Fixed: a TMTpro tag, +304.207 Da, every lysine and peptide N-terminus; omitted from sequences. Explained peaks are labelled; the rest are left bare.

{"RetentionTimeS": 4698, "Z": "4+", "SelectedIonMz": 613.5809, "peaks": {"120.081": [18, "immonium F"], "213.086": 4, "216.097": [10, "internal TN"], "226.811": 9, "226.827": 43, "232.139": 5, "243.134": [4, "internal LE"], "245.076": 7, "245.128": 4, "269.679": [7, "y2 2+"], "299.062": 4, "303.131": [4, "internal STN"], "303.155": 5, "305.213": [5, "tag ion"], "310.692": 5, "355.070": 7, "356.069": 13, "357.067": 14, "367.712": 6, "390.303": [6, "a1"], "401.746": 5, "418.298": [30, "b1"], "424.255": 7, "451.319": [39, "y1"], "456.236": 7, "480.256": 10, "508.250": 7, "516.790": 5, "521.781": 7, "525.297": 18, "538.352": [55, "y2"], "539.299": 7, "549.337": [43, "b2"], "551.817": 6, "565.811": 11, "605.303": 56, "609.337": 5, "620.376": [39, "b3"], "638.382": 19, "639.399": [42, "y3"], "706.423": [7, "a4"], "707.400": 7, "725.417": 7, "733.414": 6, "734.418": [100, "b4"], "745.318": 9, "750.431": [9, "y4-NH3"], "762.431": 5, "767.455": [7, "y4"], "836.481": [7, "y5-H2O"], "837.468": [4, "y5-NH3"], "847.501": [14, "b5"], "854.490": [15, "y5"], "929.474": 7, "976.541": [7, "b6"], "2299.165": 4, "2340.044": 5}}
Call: IMANLETASTNFSQTSK
Match confidence: 99%
Modifications: only the fixed ones
Calculated mass: 2450.2972 Da
Precursor error: -1.1 ppm
Matched intensity: 58%
Bond coverage: 11 of 16
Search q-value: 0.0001
Protein: ABC transporter substrate binding protein (Bd3413, Q6MHX1)
Protein's organism: Bdellovibrio bacteriovorus
Observed mass: 2450.294 Da

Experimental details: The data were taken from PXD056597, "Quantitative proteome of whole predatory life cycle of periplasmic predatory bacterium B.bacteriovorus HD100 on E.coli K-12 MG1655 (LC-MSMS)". Source species: Bdellovibrio bacteriovorus HD100. Proteins were proteolysed with trypsin. The measurements were made on Orbitrap Fusion Lumos.